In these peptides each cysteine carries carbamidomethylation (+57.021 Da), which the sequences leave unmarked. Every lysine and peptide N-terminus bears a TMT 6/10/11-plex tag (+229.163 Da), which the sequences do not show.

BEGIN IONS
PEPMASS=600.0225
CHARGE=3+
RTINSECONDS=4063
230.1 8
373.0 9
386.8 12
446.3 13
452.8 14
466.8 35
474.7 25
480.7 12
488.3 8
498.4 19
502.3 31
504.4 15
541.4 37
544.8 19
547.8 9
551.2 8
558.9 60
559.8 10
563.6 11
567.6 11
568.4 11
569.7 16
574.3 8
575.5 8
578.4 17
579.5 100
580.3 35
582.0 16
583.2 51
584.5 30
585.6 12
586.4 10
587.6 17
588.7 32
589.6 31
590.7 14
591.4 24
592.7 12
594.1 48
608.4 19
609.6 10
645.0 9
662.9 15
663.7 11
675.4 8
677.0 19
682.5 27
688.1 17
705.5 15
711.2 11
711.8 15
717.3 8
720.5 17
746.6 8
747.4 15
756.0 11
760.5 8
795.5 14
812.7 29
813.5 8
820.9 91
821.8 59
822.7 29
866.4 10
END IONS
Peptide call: KGQCALVHSALR, near certain, 99%
Modified residues: only the fixed ones; Formula: C72[13C]8H138N22[15N]2O20S; Mass error: +0.4 ppm; Share of listed intensity explained: 29%; Bonds covered: 9 of 11; Organism: Homo sapiens; Precursor neutral mass: 1797.046 Da; Order not fixed by the main ion series: K1-Q3
What each peak is:
386.8,b3++
446.3,y4
466.8,b4++
502.3,b5++
558.9,b6++
583.2,y5
594.1,precursor-H2O+++
608.4,b7++
677.0,b8++
682.5,y6
720.5,b9++
756.0,b10++
795.5,y7
812.7,b11++
866.4,y8

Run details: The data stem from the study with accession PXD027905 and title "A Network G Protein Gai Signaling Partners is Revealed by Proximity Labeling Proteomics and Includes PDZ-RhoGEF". The specimen is from Homo sapiens. Enzyme used for proteolysis: trypsin. Precursors were fragmented using CID; instrument: Orbitrap Fusion. Fragment masses are of low resolution, good to about 0.5 m/z.